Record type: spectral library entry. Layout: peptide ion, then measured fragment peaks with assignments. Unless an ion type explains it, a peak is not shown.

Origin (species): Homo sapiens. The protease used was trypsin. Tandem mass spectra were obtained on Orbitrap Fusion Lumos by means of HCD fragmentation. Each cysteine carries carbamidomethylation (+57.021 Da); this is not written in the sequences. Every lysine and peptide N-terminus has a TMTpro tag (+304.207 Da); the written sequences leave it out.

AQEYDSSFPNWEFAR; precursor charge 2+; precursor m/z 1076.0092
158.092 12 y1-NH3
175.118 60 y1
229.129 13 y2-NH3
305.214 39 cleaved tag
348.256 26 a1
376.198 13 y3-NH3
376.251 100 b1
393.224 53 y3
476.314 12 a2
504.310 52 b2
522.266 17 y4
605.358 15 a3
633.352 45 b3
708.344 18 y5
796.416 18 b4
797.420 18 b4 isotope
911.441 66 b5
919.441 49 y7
1066.519 12 y8
1085.506 18 b7
1086.508 25 b7 isotope
1153.541 12 y9
1154.542 16 y9 isotope
1214.559 16 b8-H2O
1232.573 21 b8
1240.572 83 y10
Assignment confidence: 0.99

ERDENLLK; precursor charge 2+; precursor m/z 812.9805
305.214 13 cleaved tag
434.256 4 b1
451.320 42 y1
564.404 11 y2
587.823 6 b7++
590.359 8 b2
596.355 19 y7++
677.489 6 y3
705.386 21 b3
791.531 9 y4
803.976 20 p-H2O++
804.467 100 p-NH3++
806.434 6 a4
834.428 18 b4
902.565 4 y5-H2O
920.573 15 y5
931.446 4 b5-NH3
948.470 10 b5
1033.560 9 a6
1035.597 9 y6
1044.526 5 b6-NH3
1061.554 11 b6
1146.643 22 a7
1157.612 7 b7-NH3
1174.640 35 b7
1191.692 4 y7
Assignment confidence: 0.99